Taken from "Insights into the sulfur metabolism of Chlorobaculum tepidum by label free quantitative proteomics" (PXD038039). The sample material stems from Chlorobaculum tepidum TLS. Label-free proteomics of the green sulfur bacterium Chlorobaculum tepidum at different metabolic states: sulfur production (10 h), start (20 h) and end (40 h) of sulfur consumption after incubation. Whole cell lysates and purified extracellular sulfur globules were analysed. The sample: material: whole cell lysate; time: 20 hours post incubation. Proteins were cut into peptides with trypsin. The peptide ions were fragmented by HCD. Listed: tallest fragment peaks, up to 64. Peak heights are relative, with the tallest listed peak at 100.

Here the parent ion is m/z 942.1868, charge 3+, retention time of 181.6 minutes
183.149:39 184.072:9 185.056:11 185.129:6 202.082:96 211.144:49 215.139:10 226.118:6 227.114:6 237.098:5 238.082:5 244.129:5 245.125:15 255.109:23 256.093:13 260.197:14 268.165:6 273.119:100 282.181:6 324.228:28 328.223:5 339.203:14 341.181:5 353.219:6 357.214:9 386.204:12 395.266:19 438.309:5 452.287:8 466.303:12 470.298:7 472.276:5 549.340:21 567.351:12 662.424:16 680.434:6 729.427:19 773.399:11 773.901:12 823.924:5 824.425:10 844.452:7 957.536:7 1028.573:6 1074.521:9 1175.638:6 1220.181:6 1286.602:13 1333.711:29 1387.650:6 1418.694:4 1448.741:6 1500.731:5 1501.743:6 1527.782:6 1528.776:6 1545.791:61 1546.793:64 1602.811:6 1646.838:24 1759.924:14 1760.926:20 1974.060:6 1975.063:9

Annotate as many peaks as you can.
int. LP-CO (183.149), b2-H2O (184.072), b2-NH3 (185.056), int. AL (185.129), b2 (202.082), int. LP (211.144), int. TL (215.139), int. AAT-H2O (226.118), int. AAT (244.129), a3 (245.125), b3-H2O (255.109), b3-NH3 (256.093), y2 (260.197), b3 (273.119), int. ALP (282.181), int. LPI (324.228), int. TLL (328.223), y3-H2O (357.214), b4 (386.204), int. ALPI (395.266), int. PIIAA (466.303), y4 (472.276), int. PIIAAT (567.351), y6 (729.427), y14^2+ (773.399), y14^2+ 13C (773.901), y15^2+ (823.924), y7 (844.452), y8 (957.536), y9 (1028.573), y10 (1175.638), y23^2+ (1220.181), y12 (1333.711), y13 (1448.741), y14-H2O (1527.782), y14-NH3 (1528.776), y14 (1545.791), y14 13C (1546.793), y15 (1646.838), y16 (1759.924), y16 13C (1760.926), y18 (1974.060), y18 13C (1975.063)

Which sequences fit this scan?
NSALPIIAATLLTPDGTFAIDRTPDLK
How sure: very strong

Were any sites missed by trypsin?
1 missed: after R22.

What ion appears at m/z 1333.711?
You are looking at y12 at m/z 1333.711, which corresponds to the last 12 residues (GTFAIDRTPDLK), charge 1+.